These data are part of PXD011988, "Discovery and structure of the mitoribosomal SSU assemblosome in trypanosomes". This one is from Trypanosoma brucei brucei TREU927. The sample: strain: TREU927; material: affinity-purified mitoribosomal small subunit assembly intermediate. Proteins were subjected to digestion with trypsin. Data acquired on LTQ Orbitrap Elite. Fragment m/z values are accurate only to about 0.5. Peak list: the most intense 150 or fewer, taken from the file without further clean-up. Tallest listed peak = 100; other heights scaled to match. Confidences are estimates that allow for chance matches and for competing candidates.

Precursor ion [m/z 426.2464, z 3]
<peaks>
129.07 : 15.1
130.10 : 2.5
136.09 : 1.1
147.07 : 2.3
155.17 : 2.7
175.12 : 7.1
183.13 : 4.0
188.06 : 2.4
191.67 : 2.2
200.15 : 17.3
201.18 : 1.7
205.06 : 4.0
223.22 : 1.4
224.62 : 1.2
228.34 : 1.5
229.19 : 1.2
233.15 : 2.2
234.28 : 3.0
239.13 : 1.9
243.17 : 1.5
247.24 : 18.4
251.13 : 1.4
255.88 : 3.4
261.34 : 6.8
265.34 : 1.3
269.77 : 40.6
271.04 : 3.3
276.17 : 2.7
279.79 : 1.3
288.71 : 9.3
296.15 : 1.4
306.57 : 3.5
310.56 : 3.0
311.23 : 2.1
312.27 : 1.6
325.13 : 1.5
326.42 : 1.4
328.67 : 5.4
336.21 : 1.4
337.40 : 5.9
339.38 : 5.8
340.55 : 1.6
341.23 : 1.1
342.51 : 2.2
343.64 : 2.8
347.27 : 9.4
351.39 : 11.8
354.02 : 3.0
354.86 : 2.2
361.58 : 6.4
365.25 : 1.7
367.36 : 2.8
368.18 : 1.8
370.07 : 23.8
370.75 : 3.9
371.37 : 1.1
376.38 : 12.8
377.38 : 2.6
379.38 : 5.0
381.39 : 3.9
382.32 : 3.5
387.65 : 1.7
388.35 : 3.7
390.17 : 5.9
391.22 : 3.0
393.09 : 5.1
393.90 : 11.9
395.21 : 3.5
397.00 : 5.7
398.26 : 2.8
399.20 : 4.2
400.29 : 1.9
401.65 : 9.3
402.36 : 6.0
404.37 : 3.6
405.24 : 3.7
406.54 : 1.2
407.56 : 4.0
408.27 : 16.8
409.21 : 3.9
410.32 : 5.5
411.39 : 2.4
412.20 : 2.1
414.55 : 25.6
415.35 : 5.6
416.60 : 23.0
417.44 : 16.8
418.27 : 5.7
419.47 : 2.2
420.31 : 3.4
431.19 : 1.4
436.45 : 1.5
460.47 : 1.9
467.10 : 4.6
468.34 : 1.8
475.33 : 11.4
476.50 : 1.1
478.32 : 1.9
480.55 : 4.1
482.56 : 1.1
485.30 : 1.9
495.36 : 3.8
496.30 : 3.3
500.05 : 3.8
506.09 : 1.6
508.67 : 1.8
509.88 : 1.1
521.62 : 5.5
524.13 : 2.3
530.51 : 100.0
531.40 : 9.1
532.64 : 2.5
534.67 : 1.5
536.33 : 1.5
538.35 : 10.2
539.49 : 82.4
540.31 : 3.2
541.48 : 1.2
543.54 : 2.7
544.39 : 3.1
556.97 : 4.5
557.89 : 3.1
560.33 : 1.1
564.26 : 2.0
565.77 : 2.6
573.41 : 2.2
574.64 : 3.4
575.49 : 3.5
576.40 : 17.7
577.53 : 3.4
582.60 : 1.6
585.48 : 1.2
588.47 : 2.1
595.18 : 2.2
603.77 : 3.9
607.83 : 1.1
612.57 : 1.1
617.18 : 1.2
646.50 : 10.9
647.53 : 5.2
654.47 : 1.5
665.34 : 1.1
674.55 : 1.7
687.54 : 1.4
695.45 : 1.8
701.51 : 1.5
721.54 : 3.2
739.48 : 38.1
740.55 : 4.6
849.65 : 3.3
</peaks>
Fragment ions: y1-H2O = 129.07, y1 = 147.07, b2 = 200.15, b5²⁺ = 269.77, y5²⁺ = 288.71, y3 = 347.27, b6²⁺ = 351.39, y6²⁺ = 370.07, b7²⁺ = 401.65, b4 = 410.32, y4 = 475.33, y4 iso1 = 476.50, y9-H2O²⁺ = 530.51, b5 = 538.35, y9²⁺ = 539.49, y5 = 576.40, y5 iso1 = 577.53, y6 = 739.48, y6 iso1 = 740.55
Rank 1: AKPLQYTQSIK (prob. 0.99)
Modifications: none
Elemental formula: C58H97N15O17
Matched intensity: 46%
Backbone bonds with an ion: 7 of 10
From protein: Uncharacterized protein (Tb04.1D20.370, Q57Y20)
Residues: 663-673
Taxon: Trypanosoma brucei
Measured neutral mass: 1275.717 Da